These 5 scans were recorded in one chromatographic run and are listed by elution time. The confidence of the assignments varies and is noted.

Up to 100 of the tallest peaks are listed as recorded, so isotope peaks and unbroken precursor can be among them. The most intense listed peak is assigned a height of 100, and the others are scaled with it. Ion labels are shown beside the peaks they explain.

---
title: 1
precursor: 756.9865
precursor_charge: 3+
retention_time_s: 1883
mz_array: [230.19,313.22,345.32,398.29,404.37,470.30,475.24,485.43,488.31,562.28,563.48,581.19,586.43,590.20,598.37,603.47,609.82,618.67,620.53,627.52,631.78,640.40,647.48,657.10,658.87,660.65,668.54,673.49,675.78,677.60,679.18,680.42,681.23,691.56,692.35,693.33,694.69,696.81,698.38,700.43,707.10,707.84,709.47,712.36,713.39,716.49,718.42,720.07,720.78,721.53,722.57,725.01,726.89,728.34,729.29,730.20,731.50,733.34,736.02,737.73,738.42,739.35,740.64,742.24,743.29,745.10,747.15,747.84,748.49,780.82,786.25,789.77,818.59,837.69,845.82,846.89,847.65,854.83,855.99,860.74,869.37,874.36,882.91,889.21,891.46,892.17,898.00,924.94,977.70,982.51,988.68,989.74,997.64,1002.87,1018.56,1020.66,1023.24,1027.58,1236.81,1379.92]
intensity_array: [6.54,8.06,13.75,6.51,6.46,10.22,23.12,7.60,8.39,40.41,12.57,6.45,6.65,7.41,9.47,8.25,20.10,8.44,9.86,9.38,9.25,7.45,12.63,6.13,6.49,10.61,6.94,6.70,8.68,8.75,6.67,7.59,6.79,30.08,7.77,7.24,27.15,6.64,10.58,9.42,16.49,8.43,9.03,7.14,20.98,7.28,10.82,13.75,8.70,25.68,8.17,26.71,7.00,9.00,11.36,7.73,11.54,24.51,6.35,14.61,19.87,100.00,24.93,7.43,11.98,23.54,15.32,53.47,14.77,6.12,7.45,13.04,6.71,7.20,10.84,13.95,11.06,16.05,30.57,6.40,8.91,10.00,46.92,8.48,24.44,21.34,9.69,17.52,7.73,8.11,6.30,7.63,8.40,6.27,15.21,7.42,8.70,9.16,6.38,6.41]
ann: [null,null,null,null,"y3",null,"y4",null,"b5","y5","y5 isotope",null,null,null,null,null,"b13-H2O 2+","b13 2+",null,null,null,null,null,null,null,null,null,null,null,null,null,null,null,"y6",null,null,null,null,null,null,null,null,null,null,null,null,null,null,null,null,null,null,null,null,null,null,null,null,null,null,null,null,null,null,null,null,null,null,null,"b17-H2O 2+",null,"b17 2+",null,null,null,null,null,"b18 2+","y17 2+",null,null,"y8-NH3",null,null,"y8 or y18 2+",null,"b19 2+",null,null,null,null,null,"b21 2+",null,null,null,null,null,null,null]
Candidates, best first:
- SEAAEAGN(deam)GAETM(ox)AAEAESAQTR [70%]
Precursor neutral mass: 2267.938 Da

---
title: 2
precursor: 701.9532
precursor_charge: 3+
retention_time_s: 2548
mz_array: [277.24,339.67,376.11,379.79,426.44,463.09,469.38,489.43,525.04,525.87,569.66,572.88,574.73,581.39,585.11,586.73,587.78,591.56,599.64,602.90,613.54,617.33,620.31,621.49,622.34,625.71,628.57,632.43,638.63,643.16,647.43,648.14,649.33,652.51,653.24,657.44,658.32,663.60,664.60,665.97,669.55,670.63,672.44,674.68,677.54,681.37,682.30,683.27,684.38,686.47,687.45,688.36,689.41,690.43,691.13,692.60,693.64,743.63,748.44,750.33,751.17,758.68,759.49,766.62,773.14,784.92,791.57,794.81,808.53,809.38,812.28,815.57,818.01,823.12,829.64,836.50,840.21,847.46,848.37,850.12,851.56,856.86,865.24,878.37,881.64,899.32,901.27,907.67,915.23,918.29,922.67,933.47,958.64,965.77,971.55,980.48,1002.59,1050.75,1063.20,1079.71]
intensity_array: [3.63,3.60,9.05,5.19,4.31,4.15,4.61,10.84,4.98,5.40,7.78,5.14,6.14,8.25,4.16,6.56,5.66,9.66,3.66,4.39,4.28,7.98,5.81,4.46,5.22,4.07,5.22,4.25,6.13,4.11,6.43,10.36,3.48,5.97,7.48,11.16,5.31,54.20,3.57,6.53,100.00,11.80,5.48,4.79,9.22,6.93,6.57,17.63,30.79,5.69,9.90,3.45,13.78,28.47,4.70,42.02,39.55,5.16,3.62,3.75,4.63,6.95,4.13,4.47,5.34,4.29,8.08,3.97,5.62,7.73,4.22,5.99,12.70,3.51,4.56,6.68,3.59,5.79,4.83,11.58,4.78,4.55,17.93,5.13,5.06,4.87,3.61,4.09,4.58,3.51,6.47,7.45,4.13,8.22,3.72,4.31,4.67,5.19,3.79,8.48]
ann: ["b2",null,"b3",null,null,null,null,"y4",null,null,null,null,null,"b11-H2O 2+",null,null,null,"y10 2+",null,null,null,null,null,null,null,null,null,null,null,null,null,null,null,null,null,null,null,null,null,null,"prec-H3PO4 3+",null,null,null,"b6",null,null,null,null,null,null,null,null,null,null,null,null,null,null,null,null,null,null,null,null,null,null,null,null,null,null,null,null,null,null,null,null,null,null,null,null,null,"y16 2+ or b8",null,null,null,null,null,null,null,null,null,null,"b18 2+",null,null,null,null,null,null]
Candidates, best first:
- M(ox)EVGPFSTGQES(ph)PTAENAR [95%]
Modifications: oxidation on M1 and phosphorylation on S12
Elemental formula: C83H131N24O36PS
Protein: Ribosomal biogenesis protein LAS1L (LAS1L, Q9Y4W2)
Organism: Homo sapiens
Precursor neutral mass: 2102.838 Da

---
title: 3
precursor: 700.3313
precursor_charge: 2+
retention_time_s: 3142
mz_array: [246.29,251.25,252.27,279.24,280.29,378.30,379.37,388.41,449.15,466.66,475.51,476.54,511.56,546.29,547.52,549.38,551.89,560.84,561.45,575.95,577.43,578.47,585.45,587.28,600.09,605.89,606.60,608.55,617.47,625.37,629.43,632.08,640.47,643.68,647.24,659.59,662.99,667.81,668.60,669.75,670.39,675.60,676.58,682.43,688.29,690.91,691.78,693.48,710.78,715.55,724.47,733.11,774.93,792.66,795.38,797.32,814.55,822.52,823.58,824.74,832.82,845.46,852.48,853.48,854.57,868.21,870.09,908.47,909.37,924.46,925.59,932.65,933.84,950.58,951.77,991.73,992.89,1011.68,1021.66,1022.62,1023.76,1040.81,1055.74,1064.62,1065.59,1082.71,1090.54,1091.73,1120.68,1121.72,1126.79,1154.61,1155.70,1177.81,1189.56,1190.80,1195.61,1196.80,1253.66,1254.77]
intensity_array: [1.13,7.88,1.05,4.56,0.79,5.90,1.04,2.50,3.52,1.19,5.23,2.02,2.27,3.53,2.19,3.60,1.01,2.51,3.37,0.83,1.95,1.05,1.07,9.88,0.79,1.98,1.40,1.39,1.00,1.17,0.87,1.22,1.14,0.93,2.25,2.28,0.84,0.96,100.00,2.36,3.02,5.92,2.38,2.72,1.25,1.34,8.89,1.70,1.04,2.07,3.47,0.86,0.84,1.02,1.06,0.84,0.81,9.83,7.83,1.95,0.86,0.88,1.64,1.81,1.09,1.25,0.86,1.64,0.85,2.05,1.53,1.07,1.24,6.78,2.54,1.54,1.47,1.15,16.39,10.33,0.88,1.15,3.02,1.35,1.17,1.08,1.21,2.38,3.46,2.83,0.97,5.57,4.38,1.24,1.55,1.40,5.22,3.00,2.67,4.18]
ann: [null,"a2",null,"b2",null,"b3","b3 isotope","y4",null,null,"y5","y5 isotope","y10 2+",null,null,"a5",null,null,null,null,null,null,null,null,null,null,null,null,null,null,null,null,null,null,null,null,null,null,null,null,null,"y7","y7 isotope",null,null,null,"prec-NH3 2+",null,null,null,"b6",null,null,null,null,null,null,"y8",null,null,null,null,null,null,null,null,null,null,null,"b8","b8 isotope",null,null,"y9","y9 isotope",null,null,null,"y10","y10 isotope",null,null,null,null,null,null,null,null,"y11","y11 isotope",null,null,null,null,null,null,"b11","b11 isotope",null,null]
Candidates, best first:
- DYVAQFEASALGK picked at isotope +1 [90%]
Modifications: none
Elemental formula: C63H95N15O21
Protein: Apolipoprotein A-I (APOA1, P15497)
Organism: Bos taurus
Precursor neutral mass: 1398.648 Da (M+1 peak)

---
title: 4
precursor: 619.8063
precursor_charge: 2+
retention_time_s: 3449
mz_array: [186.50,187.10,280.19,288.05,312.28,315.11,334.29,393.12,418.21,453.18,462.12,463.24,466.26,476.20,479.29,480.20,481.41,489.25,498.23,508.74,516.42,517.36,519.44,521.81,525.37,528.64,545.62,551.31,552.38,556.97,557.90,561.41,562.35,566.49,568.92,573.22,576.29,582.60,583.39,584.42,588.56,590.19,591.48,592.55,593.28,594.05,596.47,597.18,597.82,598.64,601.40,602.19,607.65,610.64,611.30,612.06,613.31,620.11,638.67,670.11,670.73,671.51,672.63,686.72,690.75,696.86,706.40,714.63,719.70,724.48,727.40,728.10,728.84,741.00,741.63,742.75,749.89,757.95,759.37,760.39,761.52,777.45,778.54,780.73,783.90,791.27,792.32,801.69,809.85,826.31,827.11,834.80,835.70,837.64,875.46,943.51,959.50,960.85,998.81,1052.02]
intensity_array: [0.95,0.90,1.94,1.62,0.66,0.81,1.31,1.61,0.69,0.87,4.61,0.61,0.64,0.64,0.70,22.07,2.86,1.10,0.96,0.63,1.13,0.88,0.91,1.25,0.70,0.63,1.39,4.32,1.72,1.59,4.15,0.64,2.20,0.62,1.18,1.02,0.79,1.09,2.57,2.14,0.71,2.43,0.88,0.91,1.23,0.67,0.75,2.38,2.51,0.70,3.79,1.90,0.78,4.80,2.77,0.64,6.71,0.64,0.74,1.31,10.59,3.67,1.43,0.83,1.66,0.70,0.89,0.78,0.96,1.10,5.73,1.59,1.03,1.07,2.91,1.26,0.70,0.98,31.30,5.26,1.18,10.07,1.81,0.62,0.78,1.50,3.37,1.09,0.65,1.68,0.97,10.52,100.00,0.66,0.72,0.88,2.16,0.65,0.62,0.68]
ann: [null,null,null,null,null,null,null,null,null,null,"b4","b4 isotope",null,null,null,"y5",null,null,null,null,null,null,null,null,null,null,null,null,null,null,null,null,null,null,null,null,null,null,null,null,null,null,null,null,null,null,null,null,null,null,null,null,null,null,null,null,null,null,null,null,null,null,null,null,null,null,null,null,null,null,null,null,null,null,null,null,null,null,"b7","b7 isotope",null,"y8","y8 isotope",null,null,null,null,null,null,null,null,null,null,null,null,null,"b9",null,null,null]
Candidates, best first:
- M(ox)SVQPTVSLGGF [75%]
Precursor neutral mass: 1237.598 Da

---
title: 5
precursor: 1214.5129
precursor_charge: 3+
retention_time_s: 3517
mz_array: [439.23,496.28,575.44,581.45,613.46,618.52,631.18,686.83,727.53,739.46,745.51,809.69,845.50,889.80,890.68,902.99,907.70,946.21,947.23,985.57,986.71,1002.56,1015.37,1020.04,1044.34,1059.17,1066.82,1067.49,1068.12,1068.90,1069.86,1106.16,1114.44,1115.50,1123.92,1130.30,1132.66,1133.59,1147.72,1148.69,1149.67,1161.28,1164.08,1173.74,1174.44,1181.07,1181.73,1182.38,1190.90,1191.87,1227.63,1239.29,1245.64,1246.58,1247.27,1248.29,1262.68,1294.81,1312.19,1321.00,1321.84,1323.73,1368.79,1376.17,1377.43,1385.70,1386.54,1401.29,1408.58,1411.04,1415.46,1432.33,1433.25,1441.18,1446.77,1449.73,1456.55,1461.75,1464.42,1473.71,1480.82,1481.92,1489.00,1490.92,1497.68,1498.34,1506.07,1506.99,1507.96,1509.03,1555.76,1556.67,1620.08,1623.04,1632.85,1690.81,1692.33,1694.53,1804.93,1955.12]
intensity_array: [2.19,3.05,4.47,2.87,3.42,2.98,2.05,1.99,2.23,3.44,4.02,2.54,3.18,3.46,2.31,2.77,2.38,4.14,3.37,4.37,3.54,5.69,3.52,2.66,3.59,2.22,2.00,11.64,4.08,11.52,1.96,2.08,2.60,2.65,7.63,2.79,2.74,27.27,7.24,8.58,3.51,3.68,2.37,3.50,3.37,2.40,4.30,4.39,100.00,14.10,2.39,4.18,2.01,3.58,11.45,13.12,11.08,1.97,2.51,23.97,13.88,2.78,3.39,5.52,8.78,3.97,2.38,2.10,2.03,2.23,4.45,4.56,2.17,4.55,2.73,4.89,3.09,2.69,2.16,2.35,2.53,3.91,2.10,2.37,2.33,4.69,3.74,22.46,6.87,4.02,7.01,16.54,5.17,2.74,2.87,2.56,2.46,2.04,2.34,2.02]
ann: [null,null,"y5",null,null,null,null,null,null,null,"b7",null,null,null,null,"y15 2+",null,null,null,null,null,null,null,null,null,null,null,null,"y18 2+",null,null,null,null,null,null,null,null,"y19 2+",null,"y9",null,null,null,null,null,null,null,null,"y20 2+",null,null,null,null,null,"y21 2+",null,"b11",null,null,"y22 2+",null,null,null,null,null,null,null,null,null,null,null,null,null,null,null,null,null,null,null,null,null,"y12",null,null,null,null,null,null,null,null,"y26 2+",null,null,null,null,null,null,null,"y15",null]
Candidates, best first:
- TGDEEVNQEFINMNESDAHAFDEEWQ(deam)SEVLK [75%]
Precursor neutral mass: 3640.517 Da

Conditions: The biological material was derived from Homo sapiens. Proteins were cut into peptides with trypsin. Instrument used: LTQ Orbitrap Velos. Fragmentation used: CID. Expect fragment mass errors of up to 0.5 m/z.